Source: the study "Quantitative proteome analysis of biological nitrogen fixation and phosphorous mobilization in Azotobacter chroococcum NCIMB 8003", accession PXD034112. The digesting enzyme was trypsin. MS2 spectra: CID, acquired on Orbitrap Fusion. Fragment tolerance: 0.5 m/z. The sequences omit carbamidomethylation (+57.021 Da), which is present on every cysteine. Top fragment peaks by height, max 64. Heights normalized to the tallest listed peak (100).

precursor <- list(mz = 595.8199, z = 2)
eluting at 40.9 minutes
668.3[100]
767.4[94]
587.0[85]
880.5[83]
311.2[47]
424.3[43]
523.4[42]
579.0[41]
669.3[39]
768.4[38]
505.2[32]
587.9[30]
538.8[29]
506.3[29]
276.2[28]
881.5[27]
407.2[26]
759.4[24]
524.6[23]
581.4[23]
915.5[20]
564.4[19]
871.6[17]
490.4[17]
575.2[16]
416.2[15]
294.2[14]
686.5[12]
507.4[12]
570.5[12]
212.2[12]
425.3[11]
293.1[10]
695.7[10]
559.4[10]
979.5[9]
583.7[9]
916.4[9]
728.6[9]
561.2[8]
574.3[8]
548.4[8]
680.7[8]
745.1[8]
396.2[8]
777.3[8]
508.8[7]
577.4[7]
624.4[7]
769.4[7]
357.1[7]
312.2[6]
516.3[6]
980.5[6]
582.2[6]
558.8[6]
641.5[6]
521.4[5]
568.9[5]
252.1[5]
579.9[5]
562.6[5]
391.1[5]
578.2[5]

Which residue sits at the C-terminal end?
Arginine (R)

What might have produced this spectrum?
NPVLVYNDTR
ID confidence: firm, 99%

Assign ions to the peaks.
668.3 y(5), 767.4 y(6), 587.0 prec-H2O 2+, 880.5 y(7), 311.2 b(3), 424.3 b(4), 523.4 b(5), 669.3 y(5) 13C, 768.4 y(6) 13C, 505.2 y(4), 538.8 y(9) 2+, 276.2 y(2), 881.5 y(7) 13C, 407.2 b(4)-NH3, 915.5 b(8), 490.4 y(8) 2+, 294.2 b(3)-NH3, 686.5 b(6), 212.2 b(2), 425.3 b(4) 13C, 293.1 b(3)-H2O, 979.5 y(8), 916.4 b(8) 13C, 980.5 y(8) 13C, 391.1 y(3)

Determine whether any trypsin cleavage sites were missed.
No site was missed.